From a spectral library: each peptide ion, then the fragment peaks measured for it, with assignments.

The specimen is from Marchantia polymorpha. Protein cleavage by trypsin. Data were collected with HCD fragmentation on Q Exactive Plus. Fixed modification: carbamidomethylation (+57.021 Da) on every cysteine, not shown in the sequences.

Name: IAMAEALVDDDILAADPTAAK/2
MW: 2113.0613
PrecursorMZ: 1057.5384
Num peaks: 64
104.05 9 immonium M
129.10 4 y1-H2O
146.18 3
147.11 6 y1
157.13 5 a2
185.13 15 b2
201.09 8 AE internal
203.08 8 AM internal
218.15 6 y2
271.15 8
272.12 12 AEA internal
274.12 5 AMA internal
289.19 5 y3
314.17 8 EAL internal
316.17 15 b3
332.13 8 MAE internal
341.18 4 PTAA internal
385.21 13 AEAL internal
386.14 3
387.20 11 b4
403.16 21 AMAE internal
440.25 4
456.25 9
469.28 4 y5-H2O
471.23 5
474.20 18
484.27 4
487.29 100 y5
498.24 4 b5-H2O
511.29 4
516.25 16 b5
542.26 10
555.31 4
559.29 8 a6
569.34 10
584.31 4 y6-H2O
587.28 43 b6
602.31 28 y6
615.32 5
629.33 5
643.29 4
655.35 5 y7-H2O
668.40 5
673.35 21 y7
686.35 13
700.37 20 b7
742.36 3
744.39 30 y8
799.44 9 b8
829.35 3
857.47 25 y9
869.48 9
870.47 3
970.56 10 y10
1085.58 11 y11
1126.52 3 b11-H2O
1144.50 5
1200.61 13 y12
1315.63 63 y13
1414.70 51 y14
1527.79 26 y15
1598.82 20 y16
1727.87 8 y17
1728.83 4
How sure: 99%

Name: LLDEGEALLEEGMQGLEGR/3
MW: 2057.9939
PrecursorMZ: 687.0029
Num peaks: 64
101.07 18 immonium Q
102.06 43 immonium E
104.05 25 immonium M
120.08 96
129.10 19
130.09 10
133.09 10
143.12 9
147.11 29
175.12 11 y1
185.16 9
199.18 34 a2
201.12 14
213.09 22
215.14 11 LE-CO internal
216.10 16
227.17 19 b2
231.10 15 EE-CO internal
232.14 46 y2
241.08 24 EE-H2O internal
243.13 19 LE internal
259.09 28 EE internal
260.20 10
261.09 14
277.12 35
282.11 11
298.10 9 EGE-H2O internal
300.12 12
316.11 13 EGE internal
321.17 12 y6-H2O++
353.14 14
361.18 24 y3
366.14 11
369.14 8
371.16 12
388.15 17
464.78 10
474.26 11 y4
479.23 16
531.29 100 y5
591.35 11
615.26 13
642.32 18 y6-NH3
659.35 49 y6
710.33 11 b7-H2O
728.34 33 b7
738.42 50
762.38 9
790.39 19 y7
841.43 37 b8
847.40 65 y8
851.50 36
928.55 28
954.51 12 b9
962.53 9
976.45 41 y9
979.55 10
999.57 10
1066.58 16
1087.48 9 y10-H2O
1105.49 32 y10
1106.48 11
1153.61 13
1218.55 11
How sure: 99%

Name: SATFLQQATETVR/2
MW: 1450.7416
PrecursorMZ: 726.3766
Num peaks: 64
101.07 5 immonium Q
103.61 6
104.05 4
120.08 29 immonium F
129.10 8
130.09 4
131.08 11 a2
136.08 5
147.11 5
159.08 19 b2
175.12 17 y1
201.12 6 TV internal
203.12 4
214.12 4
215.10 3
215.14 3
221.13 19 TF-CO internal
229.12 8
231.11 5 TF-H2O internal
233.16 9 FL-CO internal
242.11 30 b3-H2O
242.15 7 LQ internal
243.13 10
249.12 20 TF internal
260.12 31 b3
261.16 6 FL internal
274.19 6 y2
341.22 6
346.18 4
357.25 5
360.16 4
361.19 12
362.21 4 TFL internal
371.17 4
375.23 15 y3
379.19 7 a4
389.18 36 b4-H2O
407.19 11 b4
449.22 3
457.74 9 y8-H2O++
466.74 4 y8++
484.25 3
492.28 7 a5
502.27 11 b5-H2O
504.28 12 y4
520.28 8 b5
562.27 5
605.32 26 y5
662.35 4
676.36 43 y6
688.70 5
786.41 6 y7-H2O
787.39 8 y7-NH3
804.42 64 y7
914.47 7 y8-H2O
915.45 20 y8-NH3
932.48 100 y8
934.46 3
991.53 4
992.54 7
1028.52 5
1045.56 56 y9
1192.63 19 y10
1293.66 4
How sure: 99%

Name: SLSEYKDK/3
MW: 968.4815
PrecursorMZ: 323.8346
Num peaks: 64
101.07 3
102.06 6 immonium E
110.07 5
126.06 7
128.11 6
129.07 3
129.10 52 y1-H2O
130.09 23 y1-NH3
136.08 22 immonium Y
145.06 3
146.06 13
147.11 26 y1
148.08 7
154.05 12
157.08 3
157.10 6
158.06 4
171.06 3
171.08 9
173.07 8
173.13 100 a2
175.09 35
175.12 9
185.09 5
186.05 26
189.09 37
195.09 3
197.13 10
201.06 3
201.12 9 b2
203.08 3
212.10 5
216.13 4
217.08 17
226.12 4
230.09 10
234.14 15
244.13 5 y2-H2O
262.14 21 y2
272.10 6
277.15 3 y4++
292.17 8
299.11 6
300.10 9
308.15 4
315.11 3
315.16 13
315.65 16
317.12 6
331.20 36
332.67 6 y5-H2O++
341.19 4
385.19 20 y6++
390.23 9 y3
407.20 5 YKD internal
427.23 3
428.21 6
443.28 5
445.24 17
553.30 32 y4
623.26 3
664.33 5 y5-H2O
682.34 8 y5
769.37 12 y6
How sure: 99%

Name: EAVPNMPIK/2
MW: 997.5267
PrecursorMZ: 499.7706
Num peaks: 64
101.07 5
102.05 7 a1
104.05 6 immonium M
120.08 38
129.10 21 y1-H2O
130.09 12 y1-NH3
136.08 11
141.10 3
143.12 16 AV-CO internal
147.11 30 y1
155.08 12
157.10 5
157.13 4
167.08 11
171.11 8 AV internal
173.09 29 a2
173.13 4
175.12 13
183.08 18 b2-H2O
183.11 5
183.15 6 PI-CO internal
185.09 7
185.16 5
187.11 3
191.12 8
197.13 3 VP internal
201.09 56 b2
201.12 4
211.14 6 PI internal
212.10 18 PN internal
227.10 6
228.13 3
231.11 7
244.17 7
254.15 12
258.14 4
259.11 4
260.20 4 y2
261.09 4
262.12 4
276.15 4
280.16 4
282.14 4 b3-H2O
288.20 4
335.69 41
341.68 5 y6-NH3++
343.14 14 PNM internal
350.20 64 y6++
357.25 40 y3
373.21 42
399.73 4 y7++
440.19 4 PNMP internal
486.29 4
488.29 13 y4
496.22 3
553.28 5 PNMPI internal
573.32 11
602.33 11 y5
665.33 3
670.38 20
699.38 100 y6
780.34 6
798.46 8 y7
851.39 4
How sure: 99%